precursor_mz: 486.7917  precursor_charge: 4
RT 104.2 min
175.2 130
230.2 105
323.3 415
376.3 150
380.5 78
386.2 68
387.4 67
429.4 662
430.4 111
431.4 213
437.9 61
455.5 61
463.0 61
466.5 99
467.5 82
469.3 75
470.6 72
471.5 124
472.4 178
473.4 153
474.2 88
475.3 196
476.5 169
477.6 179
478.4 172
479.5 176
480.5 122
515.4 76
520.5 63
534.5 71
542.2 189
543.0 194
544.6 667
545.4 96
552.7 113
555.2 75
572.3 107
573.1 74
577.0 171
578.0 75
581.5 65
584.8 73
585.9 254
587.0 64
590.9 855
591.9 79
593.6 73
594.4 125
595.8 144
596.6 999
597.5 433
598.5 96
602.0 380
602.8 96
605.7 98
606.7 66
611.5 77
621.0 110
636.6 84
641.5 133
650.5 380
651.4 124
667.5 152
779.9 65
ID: [TMT6plex]-RPQMDLISELK[TMT6plex]R (prob. 0.99)
Modified residues: a TMT 6/10/11-plex tag on the N-terminus and a TMT 6/10/11-plex tag on K11
Molecular formula: C79[13C]8H152N22[15N]2O23S
Monoisotopic mass: 1943.1392 Da
Precursor mass error: -0.8 ppm
Intensity explained: 45%
Bonds covered: 8 of 11
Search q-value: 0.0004
Source protein: Formin-like protein 1 (FMNL1, O95466)
Location: 1037-1048
Neutral mass: 1943.138 Da
Fragment annotation:
175.2 y1
323.3 y3(2+)
386.2 b1
429.4 b5(2+)
431.4 y5(2+)
515.4 y2-NH3
542.2 b7(2+)
544.6 y7(2+)
577.0 b8-H2O(2+)
585.9 b8(2+)
590.9 b11(3+)
594.4 b3-NH3
602.0 y8(2+)
611.5 b3
641.5 b9-H2O(2+)
650.5 b9(2+)
667.5 y9(2+)
779.9 y11(2+)

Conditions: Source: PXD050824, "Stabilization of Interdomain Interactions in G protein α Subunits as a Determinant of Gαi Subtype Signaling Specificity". The sample comes from Homo sapiens. Enzymatic digestion was performed using trypsin. Which instrument and fragmentation? Orbitrap Fusion and CID. Expect fragment mass errors of up to 0.5 m/z.